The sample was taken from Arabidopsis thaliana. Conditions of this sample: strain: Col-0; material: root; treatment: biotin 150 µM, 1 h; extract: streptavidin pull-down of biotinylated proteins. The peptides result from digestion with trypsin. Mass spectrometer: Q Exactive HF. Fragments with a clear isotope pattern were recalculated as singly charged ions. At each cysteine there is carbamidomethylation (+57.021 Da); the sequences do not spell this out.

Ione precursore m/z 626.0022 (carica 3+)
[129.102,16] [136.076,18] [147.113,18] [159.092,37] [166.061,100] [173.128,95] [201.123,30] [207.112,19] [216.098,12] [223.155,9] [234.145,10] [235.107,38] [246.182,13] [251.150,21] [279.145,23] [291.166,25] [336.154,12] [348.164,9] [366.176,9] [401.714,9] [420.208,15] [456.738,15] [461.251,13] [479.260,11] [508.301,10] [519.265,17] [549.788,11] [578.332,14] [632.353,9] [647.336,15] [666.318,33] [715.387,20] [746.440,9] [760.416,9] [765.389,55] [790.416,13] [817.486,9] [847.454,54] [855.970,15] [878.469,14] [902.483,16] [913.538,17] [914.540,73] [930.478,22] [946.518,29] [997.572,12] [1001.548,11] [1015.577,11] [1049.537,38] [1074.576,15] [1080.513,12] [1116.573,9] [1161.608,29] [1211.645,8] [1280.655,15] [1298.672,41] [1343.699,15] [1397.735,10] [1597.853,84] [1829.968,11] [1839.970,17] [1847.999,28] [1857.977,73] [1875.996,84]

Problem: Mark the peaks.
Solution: 166.061 is b1 | 173.128 is internal IS-CO | 1875.996 is p | 1597.853 is y15 | 847.454 is y8 | 1298.672 is y12 | 201.123 is internal IS | 1161.608 is y11 | 946.518 is y9 | 291.166 is y3 | 279.145 is b2 | 930.478 is b8 | 251.150 is a2 | 715.387 is b6 | 147.113 is y1 | 129.102 is y1-H2O | 902.483 is a8 | 1280.655 is y12-H2O | 1343.699 is b12 | 855.970 is y16^2+ | 1074.576 is y10 | 456.738 is b8-H2O^2+ | 420.208 is y4 | 647.336 is y6 | 578.332 is b5 | 461.251 is b4-H2O | 216.098 is internal SQ | 479.260 is b4 | 549.788 is b10-H2O^2+ | 234.145 is y2 | 1397.735 is y13 | 1116.573 is b10 | 366.176 is b3 | 348.164 is b3-H2O | 760.416 is y7 | 401.714 is b7^2+ | 1211.645 is b11-H2O

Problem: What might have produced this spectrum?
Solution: (fo)-HISLVHSQVSLNIEGSK
Confidence in the match: high, 85%
Could also be: other - very low, 15%

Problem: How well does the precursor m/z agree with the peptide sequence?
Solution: The error is -0.1 ppm, given a calculated m/z of 626.0023.